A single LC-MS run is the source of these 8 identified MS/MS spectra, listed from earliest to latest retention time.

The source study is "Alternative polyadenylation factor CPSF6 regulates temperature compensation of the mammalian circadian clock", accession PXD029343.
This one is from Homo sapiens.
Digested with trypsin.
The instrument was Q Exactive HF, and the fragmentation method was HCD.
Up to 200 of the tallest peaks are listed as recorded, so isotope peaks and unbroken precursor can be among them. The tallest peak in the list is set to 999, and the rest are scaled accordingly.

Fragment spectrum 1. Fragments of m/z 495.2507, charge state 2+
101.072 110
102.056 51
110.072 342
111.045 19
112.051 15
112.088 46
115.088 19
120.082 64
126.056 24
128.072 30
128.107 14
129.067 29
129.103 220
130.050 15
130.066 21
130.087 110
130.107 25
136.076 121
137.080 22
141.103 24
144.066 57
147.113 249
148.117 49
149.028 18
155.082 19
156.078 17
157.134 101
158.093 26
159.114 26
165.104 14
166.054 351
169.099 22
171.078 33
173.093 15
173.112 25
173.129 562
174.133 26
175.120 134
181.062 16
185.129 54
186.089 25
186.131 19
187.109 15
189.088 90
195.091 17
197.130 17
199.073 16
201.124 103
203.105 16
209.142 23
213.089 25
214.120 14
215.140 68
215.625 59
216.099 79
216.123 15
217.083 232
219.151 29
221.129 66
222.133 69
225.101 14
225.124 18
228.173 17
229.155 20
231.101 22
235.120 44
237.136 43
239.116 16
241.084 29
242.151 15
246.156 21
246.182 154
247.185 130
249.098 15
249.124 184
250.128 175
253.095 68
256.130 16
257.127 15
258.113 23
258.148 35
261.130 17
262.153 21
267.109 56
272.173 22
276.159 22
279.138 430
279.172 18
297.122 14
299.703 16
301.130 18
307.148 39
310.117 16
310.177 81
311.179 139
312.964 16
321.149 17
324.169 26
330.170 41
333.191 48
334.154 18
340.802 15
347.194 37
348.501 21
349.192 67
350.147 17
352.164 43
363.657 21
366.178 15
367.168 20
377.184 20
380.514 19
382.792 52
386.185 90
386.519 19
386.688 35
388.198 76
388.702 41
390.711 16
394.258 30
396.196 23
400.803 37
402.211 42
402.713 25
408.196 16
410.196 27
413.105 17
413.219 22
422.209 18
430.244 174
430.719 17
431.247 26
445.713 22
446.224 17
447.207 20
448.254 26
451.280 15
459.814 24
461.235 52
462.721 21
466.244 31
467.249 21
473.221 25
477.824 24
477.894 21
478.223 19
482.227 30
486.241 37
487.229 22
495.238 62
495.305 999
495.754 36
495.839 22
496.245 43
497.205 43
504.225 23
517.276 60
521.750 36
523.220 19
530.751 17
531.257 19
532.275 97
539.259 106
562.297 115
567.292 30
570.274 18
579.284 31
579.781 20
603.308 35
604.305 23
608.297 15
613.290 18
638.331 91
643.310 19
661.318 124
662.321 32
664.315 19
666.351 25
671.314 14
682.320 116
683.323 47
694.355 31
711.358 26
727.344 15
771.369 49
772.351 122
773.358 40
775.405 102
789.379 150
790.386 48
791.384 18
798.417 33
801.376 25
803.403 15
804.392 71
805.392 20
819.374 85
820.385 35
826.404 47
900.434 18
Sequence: SLQEANAEK (0.99)
Peak assignments: 147.113 is y1, 276.159 is y2, 347.194 is y3, 461.235 is y4, 532.275 is y5, 661.318 is y6, 789.379 is y7, 201.124 is b2, 643.310 is b6, 129.103 is y1-H2O, 130.087 is y1-NH3, 258.148 is y2-H2O, 330.170 is y3-NH3, 771.369 is y7-H2O, 772.351 is y7-NH3, 386.185 is y7-H2O 2+, 173.129 is a2, 486.241 is precursor-H2O 2+, 257.127 is internal ANA, 101.072 is imm. Q, 102.056 is imm. E, 148.117 is y1 iso1, 174.133 is a2 iso1, 386.688 is y7-H2O 2+ iso1, 662.321 is y6 iso1, 773.358 is y7-NH3 iso1, 790.386 is y7 iso1, 791.384 is y7 iso2

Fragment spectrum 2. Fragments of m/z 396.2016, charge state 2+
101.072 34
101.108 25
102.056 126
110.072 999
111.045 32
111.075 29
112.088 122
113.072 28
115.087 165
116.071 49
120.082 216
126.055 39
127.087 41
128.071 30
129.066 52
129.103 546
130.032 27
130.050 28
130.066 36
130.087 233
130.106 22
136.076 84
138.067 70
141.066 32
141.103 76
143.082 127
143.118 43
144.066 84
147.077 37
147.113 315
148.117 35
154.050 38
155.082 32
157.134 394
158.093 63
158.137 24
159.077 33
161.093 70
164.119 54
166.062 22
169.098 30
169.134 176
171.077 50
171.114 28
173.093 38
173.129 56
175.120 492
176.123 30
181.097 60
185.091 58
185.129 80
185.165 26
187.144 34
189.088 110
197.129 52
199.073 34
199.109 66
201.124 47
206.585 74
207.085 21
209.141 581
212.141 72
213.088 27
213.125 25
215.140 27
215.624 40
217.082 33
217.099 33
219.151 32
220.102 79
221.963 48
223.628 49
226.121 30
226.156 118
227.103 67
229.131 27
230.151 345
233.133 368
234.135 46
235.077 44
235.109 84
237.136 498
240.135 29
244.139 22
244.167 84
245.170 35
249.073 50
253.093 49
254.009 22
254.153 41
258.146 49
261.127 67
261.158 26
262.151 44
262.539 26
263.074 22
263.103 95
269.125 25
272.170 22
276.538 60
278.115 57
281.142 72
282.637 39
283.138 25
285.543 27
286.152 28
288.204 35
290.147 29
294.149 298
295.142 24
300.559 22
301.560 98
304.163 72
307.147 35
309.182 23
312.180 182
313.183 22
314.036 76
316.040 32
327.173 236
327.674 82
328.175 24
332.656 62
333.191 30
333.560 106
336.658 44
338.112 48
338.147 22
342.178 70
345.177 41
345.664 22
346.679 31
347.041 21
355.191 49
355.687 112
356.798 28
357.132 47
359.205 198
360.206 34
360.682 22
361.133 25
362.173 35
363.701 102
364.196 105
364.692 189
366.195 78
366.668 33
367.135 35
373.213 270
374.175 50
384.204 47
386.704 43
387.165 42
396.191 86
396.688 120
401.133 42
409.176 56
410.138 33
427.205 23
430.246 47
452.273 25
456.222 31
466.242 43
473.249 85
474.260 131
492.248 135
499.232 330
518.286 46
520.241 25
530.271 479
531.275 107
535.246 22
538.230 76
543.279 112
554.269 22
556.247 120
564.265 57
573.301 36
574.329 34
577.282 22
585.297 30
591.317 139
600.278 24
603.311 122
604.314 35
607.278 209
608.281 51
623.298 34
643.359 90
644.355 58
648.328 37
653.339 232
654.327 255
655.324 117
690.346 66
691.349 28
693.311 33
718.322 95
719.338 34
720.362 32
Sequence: M[+15.9949]LGNPSR as its M+1 isotope (0.90)
Peak assignments: 175.120 is y1, 262.151 is y2, 359.205 is y3, 473.249 is y4, 530.271 is y5, 643.359 is y6, 261.127 is b2, 158.093 is y1-NH3, 244.139 is y2-H2O, 342.178 is y3-NH3, 456.222 is y4-NH3, 197.129 is b2-CH4SO, 254.153 is b3-CH4SO, 233.133 is a2, 363.701 is precursor-CH4SO 2+, 112.088 is imm. R-NH3, 176.123 is y1 iso1, 234.135 is a2 iso1, 360.206 is y3 iso1, 531.275 is y5 iso1

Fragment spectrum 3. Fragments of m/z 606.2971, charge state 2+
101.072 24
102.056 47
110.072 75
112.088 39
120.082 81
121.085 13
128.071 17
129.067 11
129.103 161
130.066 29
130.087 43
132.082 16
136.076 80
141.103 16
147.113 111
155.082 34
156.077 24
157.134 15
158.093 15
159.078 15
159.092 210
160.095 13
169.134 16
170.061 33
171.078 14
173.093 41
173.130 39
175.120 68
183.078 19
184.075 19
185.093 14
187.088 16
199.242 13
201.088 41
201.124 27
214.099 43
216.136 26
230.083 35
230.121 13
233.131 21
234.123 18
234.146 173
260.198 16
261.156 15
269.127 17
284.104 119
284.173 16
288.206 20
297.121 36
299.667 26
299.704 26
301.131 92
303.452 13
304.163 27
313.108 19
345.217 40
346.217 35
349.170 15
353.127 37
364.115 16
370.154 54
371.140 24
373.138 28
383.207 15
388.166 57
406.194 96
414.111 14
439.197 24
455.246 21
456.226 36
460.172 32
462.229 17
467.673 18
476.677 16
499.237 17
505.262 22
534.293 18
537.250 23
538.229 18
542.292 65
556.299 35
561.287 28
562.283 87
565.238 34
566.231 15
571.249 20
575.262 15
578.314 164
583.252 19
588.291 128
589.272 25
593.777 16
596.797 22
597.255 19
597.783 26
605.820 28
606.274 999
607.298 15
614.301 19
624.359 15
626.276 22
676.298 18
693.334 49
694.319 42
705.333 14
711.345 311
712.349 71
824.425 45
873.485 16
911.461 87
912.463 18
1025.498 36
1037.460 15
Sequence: WNSLPSENHK (0.99)
Peak assignments: 147.113 is y1, 284.173 is y2, 614.301 is y5, 711.345 is y6, 824.425 is y7, 911.461 is y8, 456.226 is y8 2+, 1025.498 is y9, 301.131 is b2, 388.166 is b3, 129.103 is y1-H2O, 130.087 is y1-NH3, 597.255 is y5-NH3, 693.334 is y6-H2O, 694.319 is y6-NH3, 284.104 is b2-NH3, 370.154 is b3-H2O, 371.140 is b3-NH3, 597.783 is precursor-NH3 2+, 565.238 is internal PSENH, 102.056 is imm. E, 110.072 is imm. H, 159.092 is imm. W, 160.095 is imm. W iso1, 712.349 is y6 iso1, 912.463 is y8 iso1

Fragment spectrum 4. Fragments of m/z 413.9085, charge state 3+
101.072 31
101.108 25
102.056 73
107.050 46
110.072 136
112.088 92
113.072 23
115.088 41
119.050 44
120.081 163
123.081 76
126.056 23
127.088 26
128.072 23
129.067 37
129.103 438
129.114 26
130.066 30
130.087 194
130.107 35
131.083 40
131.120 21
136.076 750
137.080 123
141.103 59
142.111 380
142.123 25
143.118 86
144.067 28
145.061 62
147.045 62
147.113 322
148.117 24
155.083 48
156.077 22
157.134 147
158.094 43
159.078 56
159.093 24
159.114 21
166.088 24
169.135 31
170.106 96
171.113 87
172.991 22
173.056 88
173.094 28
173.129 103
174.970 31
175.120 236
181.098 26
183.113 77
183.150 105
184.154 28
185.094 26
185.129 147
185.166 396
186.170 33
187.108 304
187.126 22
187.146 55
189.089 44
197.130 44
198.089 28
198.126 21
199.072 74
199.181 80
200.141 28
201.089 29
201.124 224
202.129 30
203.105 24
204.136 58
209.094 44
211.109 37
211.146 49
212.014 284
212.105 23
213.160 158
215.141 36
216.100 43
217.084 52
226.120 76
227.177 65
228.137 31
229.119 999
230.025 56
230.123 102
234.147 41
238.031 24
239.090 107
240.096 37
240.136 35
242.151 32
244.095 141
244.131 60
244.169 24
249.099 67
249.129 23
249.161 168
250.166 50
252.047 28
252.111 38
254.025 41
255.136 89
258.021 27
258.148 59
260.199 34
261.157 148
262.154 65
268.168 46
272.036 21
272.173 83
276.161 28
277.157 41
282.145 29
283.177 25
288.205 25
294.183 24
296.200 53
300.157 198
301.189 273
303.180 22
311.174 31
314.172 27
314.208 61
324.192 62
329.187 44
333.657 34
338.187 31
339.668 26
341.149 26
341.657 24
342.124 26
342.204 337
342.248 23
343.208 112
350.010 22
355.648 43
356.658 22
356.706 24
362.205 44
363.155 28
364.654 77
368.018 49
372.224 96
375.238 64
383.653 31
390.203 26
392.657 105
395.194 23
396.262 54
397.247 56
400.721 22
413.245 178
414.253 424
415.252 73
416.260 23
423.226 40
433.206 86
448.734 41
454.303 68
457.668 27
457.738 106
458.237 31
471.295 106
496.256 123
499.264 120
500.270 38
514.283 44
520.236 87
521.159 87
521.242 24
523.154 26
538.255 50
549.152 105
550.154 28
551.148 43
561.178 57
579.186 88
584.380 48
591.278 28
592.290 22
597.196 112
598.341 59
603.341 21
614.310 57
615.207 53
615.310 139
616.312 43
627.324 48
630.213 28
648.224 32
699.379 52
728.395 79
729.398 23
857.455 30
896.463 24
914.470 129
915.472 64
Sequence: IVLGGTTVHNTK (0.90)
Peak assignments: 147.113 is y1, 362.205 is y3, 499.264 is y4, 598.341 is y5, 699.379 is y6, 400.721 is y7 2+, 857.455 is y8, 914.470 is y9, 457.738 is y9 2+, 514.283 is y10 2+, 213.160 is b2, 129.103 is y1-H2O, 130.087 is y1-NH3, 173.094 is y3-NH3 2+, 896.463 is y9-H2O, 448.734 is y9-H2O 2+, 185.166 is a2, 101.108 is imm. K, 110.072 is imm. H, 148.117 is y1 iso1, 186.170 is a2 iso1, 458.237 is y9 2+ iso1, 500.270 is y4 iso1, 915.472 is y9 iso1

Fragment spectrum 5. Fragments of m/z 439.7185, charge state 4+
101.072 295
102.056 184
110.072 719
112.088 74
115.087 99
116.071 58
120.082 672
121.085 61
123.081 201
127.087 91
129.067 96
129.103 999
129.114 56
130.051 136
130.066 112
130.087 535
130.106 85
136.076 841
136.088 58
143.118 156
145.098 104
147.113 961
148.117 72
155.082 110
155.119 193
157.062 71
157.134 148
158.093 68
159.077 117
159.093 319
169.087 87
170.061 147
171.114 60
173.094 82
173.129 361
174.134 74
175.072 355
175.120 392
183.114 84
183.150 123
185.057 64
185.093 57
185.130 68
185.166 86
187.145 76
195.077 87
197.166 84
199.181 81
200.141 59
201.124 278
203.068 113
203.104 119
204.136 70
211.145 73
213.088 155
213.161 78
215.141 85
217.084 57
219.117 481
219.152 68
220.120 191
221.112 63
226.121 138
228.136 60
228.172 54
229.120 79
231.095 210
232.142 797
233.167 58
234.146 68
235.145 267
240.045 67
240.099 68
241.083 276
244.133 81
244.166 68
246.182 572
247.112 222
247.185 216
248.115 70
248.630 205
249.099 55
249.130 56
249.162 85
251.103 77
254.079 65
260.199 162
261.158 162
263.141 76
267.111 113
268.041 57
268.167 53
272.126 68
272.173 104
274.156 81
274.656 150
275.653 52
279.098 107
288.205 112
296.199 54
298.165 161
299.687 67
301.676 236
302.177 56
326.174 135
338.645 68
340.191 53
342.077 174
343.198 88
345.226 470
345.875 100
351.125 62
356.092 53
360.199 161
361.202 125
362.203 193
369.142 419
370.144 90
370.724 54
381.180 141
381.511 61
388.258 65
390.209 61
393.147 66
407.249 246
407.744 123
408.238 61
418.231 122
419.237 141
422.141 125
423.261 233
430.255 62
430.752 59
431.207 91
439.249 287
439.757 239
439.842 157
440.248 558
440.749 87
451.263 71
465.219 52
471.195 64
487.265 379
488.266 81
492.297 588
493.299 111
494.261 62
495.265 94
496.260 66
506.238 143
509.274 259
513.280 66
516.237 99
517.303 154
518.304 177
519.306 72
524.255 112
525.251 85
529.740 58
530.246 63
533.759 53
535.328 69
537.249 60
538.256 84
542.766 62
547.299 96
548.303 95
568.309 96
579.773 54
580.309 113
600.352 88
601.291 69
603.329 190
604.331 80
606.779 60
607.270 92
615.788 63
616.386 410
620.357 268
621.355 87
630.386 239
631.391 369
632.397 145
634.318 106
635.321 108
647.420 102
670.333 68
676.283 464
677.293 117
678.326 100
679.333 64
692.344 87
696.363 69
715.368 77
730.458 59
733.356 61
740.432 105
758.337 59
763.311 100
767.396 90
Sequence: KLDEWHEHTAFTNK (0.90)
Peak assignments: 147.113 is y1, 261.158 is y2, 362.203 is y3, 509.274 is y4, 580.309 is y5, 542.766 is y9 2+, 538.256 is b8 2+, 537.249 is b13 3+, 129.103 is y1-H2O, 130.087 is y1-NH3, 244.133 is y2-NH3, 173.094 is y3-NH3 2+, 533.759 is y9-H2O 2+, 340.191 is b3-NH3, 529.740 is b8-NH3 2+, 579.773 is b9-H2O 2+, 615.788 is b10-NH3 2+, 102.056 is imm. E, 110.072 is imm. H, 120.082 is imm. F, 159.093 is imm. W, 121.085 is imm. F iso1, 148.117 is y1 iso1, 530.246 is b8-NH3 2+ iso1

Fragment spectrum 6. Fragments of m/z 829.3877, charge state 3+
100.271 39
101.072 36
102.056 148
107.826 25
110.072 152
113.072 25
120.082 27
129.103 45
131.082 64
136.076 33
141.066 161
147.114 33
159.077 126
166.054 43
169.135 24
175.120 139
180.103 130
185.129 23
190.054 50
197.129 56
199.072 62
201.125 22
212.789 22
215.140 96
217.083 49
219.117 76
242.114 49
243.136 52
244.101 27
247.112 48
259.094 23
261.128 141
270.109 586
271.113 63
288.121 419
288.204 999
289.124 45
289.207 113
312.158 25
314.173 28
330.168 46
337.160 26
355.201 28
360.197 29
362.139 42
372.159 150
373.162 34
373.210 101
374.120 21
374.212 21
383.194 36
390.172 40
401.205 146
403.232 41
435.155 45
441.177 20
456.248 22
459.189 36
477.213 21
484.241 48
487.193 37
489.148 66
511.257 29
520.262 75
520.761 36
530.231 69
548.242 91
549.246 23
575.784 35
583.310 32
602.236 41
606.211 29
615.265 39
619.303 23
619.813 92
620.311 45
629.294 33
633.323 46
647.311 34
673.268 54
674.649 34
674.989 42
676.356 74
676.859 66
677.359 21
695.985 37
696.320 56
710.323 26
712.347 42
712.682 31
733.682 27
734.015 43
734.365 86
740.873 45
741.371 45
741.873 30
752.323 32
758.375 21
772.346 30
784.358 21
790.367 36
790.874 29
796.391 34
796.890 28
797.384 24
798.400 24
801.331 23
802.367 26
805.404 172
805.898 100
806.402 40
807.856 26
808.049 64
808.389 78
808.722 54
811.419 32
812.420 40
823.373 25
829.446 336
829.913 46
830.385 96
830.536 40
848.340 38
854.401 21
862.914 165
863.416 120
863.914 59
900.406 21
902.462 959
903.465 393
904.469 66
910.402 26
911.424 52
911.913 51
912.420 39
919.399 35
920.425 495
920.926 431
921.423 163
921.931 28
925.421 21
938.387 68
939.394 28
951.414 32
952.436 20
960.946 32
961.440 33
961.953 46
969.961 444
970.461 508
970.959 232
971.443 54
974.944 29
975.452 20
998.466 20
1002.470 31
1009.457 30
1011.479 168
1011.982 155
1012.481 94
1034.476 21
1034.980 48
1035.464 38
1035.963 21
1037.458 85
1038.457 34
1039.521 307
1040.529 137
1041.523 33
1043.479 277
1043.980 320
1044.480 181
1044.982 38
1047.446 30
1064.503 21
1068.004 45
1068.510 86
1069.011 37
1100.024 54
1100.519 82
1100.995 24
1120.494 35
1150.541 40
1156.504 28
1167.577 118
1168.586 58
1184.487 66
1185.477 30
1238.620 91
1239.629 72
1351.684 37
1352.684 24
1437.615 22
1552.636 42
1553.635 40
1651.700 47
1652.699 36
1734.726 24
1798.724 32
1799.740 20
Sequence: ASEIM[+15.9949]VDDEELAQHPATTEDIR (0.99)
Peak assignments: 175.120 is y1, 288.204 is y2, 403.232 is y3, 633.323 is y5, 734.365 is y6, 805.404 is y7, 902.462 is y8, 1039.521 is y9, 520.262 is y9 2+, 1167.577 is y10, 1238.620 is y11, 619.813 is y11 2+, 676.356 is y12 2+, 740.873 is y13 2+, 862.914 is y15 2+, 920.425 is y16 2+, 969.961 is y17 2+, 1043.479 is y18 2+, 1100.024 is y19 2+, 733.682 is y19 3+, 159.077 is b2, 288.121 is b3, 401.205 is b4, 548.242 is b5, 647.311 is b6, 511.257 is y9-H2O 2+, 575.784 is y10-NH3 2+, 796.391 is y14-H2O 2+, 854.401 is y15-NH3 2+, 911.424 is y16-H2O 2+, 911.913 is y16-NH3 2+, 1011.479 is y18-CH4SO 2+, 1034.476 is y18-H2O 2+, 141.066 is b2-H2O, 270.109 is b3-H2O, 383.194 is b4-H2O, 484.241 is b5-CH4SO, 530.231 is b5-H2O, 583.310 is b6-CH4SO, 629.294 is b6-H2O, 131.082 is a2, 373.210 is a4, 185.129 is internal LA, 199.072 is internal SE-H2O, 215.140 is internal EI-CO, 217.083 is internal SE, 219.117 is internal M[+15.9949]V-CO, 243.136 is internal EI, 247.112 is internal M[+15.9949]V, 259.094 is internal EE, 261.128 is internal IM[+15.9949], 312.158 is internal SEI-H2O, 314.173 is internal ELA, 330.168 is internal SEI, 360.197 is internal IM[+15.9949]V, 362.139 is internal M[+15.9949]VD, 372.159 is internal EIM[+15.9949]-H2O, 374.120 is internal DEE, 390.172 is internal EIM[+15.9949], 489.148 is internal DDEE, 615.265 is internal PATTED, 101.072 is imm. Q, 102.056 is imm. E, 110.072 is imm. H, 271.113 is b3-H2O iso1, 289.124 is b3 iso1, 289.207 is y2 iso1, 373.162 is internal EIM[+15.9949]-H2O iso1, 374.212 is a4 iso1, 520.761 is y9 2+ iso1, 549.246 is b5 iso1, 620.311 is y11 2+ iso1, 676.859 is y12 2+ iso1, 677.359 is y12 2+ iso2, 734.015 is y19 3+ iso1, 741.371 is y13 2+ iso1, 741.873 is y13 2+ iso2, 796.890 is y14-H2O 2+ iso1, 797.384 is y14-H2O 2+ iso2, 806.402 is y7 iso1, 863.416 is y15 2+ iso1, 863.914 is y15 2+ iso2, 903.465 is y8 iso1, 904.469 is y8 iso2, 912.420 is y16-NH3 2+ iso1, 920.926 is y16 2+ iso1, 921.423 is y16 2+ iso2, 921.931 is y16 2+ iso3, 970.461 is y17 2+ iso1, 970.959 is y17 2+ iso2, 1011.982 is y18-CH4SO 2+ iso1, 1012.481 is y18-CH4SO 2+ iso2, 1034.980 is y18-H2O 2+ iso1, 1040.529 is y9 iso1, 1043.980 is y18 2+ iso1, 1044.480 is y18 2+ iso2, 1044.982 is y18 2+ iso3, 1100.519 is y19 2+ iso1, 1168.586 is y10 iso1, 1239.629 is y11 iso1

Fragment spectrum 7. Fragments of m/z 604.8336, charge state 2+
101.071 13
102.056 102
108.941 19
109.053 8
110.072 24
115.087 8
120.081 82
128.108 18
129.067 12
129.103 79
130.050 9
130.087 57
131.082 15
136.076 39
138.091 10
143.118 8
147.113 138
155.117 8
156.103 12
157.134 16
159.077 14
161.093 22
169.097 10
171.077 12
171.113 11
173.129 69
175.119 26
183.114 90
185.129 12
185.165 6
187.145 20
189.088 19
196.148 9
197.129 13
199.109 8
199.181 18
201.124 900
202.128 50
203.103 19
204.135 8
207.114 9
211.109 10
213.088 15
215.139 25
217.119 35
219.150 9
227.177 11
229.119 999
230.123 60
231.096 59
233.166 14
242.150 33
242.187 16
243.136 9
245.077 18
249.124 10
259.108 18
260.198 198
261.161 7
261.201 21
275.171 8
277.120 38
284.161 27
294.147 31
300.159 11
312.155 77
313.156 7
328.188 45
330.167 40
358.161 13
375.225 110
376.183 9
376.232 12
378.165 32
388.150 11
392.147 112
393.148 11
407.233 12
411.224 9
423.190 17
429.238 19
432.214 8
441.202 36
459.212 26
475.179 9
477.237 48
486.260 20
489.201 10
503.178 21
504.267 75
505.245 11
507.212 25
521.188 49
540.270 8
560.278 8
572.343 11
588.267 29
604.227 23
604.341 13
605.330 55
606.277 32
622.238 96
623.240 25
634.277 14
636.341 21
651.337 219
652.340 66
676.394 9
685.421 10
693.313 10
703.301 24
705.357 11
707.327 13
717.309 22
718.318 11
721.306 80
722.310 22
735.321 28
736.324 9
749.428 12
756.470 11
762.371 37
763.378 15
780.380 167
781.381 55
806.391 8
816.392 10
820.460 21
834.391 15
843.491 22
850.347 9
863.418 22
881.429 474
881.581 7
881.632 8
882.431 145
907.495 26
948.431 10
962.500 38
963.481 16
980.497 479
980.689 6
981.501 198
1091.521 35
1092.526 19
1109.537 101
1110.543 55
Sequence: TSLSALTQLM[+15.9949]K (0.90)
Peak assignments: 147.113 is y1, 294.147 is y2, 407.233 is y3, 636.341 is y5, 749.428 is y6, 820.460 is y7, 907.495 is y8, 189.088 is b2, 129.103 is y1-H2O, 130.087 is y1-NH3, 277.120 is y2-NH3, 572.343 is y5-CH4SO, 843.491 is y8-CH4SO, 171.077 is b2-H2O, 284.161 is b3-H2O, 161.093 is a2, 101.071 is imm. Q
Likely also present: VEVTEFEDIK (2+), giving 229.119 is b2, 260.198 is y2, 328.188 is b3, 375.225 is y3, 429.238 is b4, 504.267 is y4, 651.337 is y5, 780.380 is y6, 834.391 is b7, 881.429 is y7, 980.497 is y8, 1109.537 is y9

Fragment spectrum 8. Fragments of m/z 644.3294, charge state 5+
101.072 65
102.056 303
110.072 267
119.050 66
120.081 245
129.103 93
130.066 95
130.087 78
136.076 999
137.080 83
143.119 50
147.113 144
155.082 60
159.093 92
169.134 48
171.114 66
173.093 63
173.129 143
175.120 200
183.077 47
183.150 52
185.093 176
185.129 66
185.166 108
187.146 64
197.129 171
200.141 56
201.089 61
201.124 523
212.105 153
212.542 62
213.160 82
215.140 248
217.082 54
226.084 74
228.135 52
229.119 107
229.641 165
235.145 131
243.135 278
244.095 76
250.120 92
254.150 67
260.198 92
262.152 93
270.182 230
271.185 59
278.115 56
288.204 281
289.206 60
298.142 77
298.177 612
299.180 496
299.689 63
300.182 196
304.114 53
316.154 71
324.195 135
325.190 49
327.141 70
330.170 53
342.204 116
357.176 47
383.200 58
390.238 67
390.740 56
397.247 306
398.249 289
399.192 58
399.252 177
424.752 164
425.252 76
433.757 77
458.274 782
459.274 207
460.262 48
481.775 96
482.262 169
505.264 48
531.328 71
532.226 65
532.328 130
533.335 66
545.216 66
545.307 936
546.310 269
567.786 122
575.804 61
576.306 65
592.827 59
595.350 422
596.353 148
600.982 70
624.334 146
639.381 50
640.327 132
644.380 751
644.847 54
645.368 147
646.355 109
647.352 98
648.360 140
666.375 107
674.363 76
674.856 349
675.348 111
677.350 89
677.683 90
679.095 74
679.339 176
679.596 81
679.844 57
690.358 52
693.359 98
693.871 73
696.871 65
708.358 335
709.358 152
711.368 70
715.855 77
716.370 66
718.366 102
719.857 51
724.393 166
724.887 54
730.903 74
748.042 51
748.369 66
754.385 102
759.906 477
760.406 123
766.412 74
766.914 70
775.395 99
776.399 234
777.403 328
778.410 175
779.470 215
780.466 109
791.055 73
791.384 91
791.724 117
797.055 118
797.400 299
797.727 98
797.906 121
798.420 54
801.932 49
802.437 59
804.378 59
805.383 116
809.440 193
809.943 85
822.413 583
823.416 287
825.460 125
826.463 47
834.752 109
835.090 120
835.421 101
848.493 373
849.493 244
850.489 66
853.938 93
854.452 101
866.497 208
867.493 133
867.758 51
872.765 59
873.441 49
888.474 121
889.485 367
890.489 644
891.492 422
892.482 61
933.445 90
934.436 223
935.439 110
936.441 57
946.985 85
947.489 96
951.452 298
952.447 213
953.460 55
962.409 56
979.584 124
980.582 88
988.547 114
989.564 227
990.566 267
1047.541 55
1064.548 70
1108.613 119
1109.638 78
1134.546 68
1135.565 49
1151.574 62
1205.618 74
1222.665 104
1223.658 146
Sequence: EIVYPNIEETHWLSNLESTHWLEHIK (0.90)
Peak assignments: 147.113 is y1, 260.198 is y2, 639.381 is y5, 825.460 is y6, 575.804 is y9 2+, 640.327 is y10 2+, 696.871 is y11 2+, 797.400 is y13 2+, 853.938 is y14 2+, 946.985 is y15 2+, 677.350 is y16 3+, 797.055 is y19 3+, 834.752 is y20 3+, 872.765 is y21 3+, 243.135 is b2, 342.204 is b3, 505.264 is b4, 716.370 is b6, 129.103 is y1-H2O, 130.087 is y1-NH3, 324.195 is b3-H2O, 804.378 is b13-NH3 2+, 102.056 is a1, 215.140 is a2, 110.072 is imm. H, 136.076 is imm. Y, 159.093 is imm. W, 137.080 is imm. Y iso1, 576.306 is y9 2+ iso1, 677.683 is y16 3+ iso1, 797.906 is y13 2+ iso1, 826.463 is y6 iso1, 835.090 is y20 3+ iso1, 835.421 is y20 3+ iso2, 947.489 is y15 2+ iso1